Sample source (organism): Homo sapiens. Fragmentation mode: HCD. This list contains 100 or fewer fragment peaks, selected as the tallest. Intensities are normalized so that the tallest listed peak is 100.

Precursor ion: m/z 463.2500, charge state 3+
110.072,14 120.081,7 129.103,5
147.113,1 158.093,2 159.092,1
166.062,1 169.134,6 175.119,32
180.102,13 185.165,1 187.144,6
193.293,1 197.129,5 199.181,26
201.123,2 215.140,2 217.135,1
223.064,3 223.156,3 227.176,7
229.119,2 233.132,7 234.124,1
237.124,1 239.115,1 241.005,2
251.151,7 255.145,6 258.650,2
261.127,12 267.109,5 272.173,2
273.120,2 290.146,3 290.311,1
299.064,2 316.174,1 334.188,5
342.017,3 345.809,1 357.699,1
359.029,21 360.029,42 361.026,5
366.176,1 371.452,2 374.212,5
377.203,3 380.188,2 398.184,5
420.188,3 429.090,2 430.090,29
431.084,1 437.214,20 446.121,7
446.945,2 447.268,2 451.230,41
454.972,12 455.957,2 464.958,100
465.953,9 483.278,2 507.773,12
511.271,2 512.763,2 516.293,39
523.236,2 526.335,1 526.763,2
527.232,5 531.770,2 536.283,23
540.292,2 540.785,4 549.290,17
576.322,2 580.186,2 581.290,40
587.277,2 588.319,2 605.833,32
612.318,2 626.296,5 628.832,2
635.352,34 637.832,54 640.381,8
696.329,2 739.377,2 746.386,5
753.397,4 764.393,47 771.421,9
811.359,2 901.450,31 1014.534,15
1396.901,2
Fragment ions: 175.12 (y1 +R), 290.15 (y2 +D), 437.21 (y3 +F), 536.28 (y4 +V), 635.35 (y5 +V), 764.39 (y6 +E), 901.45 (y7 +H), 451.23 (y7++), 1014.53 (y8 +L), 507.77 (y8++), 581.29 (y9++ +M(ox)), 637.83 (y10++ +L), 227.18 (b2 +IL), 374.21 (b3 +M(ox)), 753.40 (b6 +LHE), 377.20 (b6++), 158.09 (y1-NH3), 273.12 (y2-NH3), 420.19 (y3-NH3), 746.39 (y6-H2O), 549.29 (y9-CH4SO++), 605.83 (y10-CH4SO++), 628.83 (y10-H2O++), 199.18 (a2), 201.12 (int EV-CO), 223.16 (int LH-CO), 229.12 (int EV), 233.13 (int LM(ox)-CO), 239.12 (int HE-CO), 251.15 (int LH), 261.13 (int LM(ox)), 267.11 (int HE), 366.18 (int HEV), 398.18 (int M(ox)LH), 511.27 (int LM(ox)LH), 527.23 (int M(ox)LHE), 110.07 (immonium H), 120.08 (immonium F)
Match: ILM(ox)LHEVVFDR - very high
Modifications: oxidation on M3
Calculated mass: 1386.7330 Da
Precursor error: -3.4 ppm
Protein match: MAPK/MAK/MRK overlapping kinase (MOK, Q9UQ07)
Position in protein: 63-73
Species: Homo sapiens
Observed mass: 1386.728 Da